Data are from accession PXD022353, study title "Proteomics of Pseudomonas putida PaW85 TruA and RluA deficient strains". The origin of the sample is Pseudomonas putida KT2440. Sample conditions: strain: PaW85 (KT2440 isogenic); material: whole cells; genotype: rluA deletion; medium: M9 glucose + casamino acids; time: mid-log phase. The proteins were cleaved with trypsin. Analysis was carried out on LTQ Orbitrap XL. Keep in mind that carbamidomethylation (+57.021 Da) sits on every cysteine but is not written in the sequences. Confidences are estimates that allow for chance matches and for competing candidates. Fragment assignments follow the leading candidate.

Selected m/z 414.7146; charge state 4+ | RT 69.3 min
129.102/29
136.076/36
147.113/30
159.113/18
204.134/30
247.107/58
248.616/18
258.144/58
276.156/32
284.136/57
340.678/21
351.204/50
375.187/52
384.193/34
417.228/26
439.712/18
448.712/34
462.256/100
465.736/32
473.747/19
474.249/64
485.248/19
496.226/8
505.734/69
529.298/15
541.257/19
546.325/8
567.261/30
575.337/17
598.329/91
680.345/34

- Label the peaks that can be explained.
  129.102	y1-H2O+
147.113	y1+
248.616	b4++
258.144	y2-H2O+
276.156	y2+
284.136	b5++
340.678	b6++
375.187	b7-H2O++
384.193	b7++
439.712	b8-H2O++
448.712	b8++
462.256	y4+
496.226	b4+
505.734	b9++
541.257	b10++
567.261	b5+
575.337	y5+
680.345	b6+

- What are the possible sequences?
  {"RSHDALSENALSVEK": 0.99}

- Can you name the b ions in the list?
  b4, b5, b6, b7, b8, b9 and b10.

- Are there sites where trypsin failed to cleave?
  The missed-cleavage count is 1, with no cut after R1.

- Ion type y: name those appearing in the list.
  y1, y2, y4 and y5.

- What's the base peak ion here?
  Peak m/z 462.256 -> y4+: the last 4 residues (SVEK), charge 1+.